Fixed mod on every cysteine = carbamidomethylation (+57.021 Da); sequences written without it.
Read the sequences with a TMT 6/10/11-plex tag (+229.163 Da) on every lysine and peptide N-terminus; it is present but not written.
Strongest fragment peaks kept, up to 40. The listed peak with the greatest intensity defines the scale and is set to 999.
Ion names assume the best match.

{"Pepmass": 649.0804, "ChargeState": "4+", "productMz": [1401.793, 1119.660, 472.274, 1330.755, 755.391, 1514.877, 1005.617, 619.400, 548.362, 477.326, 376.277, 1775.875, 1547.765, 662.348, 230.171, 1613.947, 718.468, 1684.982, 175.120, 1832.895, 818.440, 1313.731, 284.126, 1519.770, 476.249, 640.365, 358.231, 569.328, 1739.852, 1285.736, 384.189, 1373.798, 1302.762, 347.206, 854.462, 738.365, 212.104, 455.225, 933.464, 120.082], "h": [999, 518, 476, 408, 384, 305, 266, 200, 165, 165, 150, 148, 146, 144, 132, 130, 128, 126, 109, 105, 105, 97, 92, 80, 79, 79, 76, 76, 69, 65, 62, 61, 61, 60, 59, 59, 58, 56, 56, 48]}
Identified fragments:
* 175.120 = y1 +R
* 347.206 = y3 +AT
* 476.249 = y4 +E
* 662.348 = y6 +SV
* 818.440 = y8 +GV
* 933.464 = y9 +D
* 1739.852 = y17
* 358.231 = b1 +Q
* 472.274 = b2 +N
* 569.328 = b3 +P
* 640.365 = b4 +A
* 755.391 = b5 +D
* 854.462 = b6 +V
* 1547.765 = b13
* 1775.875 = b15 +ID
* 1832.895 = b16 +G
* 738.365 = b5-NH3
* 1519.770 = a13
* 284.126 = internal PAD
* 230.171 = intact tag
Top hit: QNPADVAALSALEIDGVSVEATR, carrying a calcium ion in place of two protons (+37.947 Da) at an undetermined site, probability 90%
Precursor neutral mass: 2592.292 Da

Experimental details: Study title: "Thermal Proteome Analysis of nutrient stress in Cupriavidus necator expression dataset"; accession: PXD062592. This sample is of Cupriavidus necator H16 origin. Sample details: strain: H16; material: cells. The protease here was trypsin. Instrument used: Q Exactive. Where isotope peaks gave a fragment's charge, it was converted to its singly charged m/z.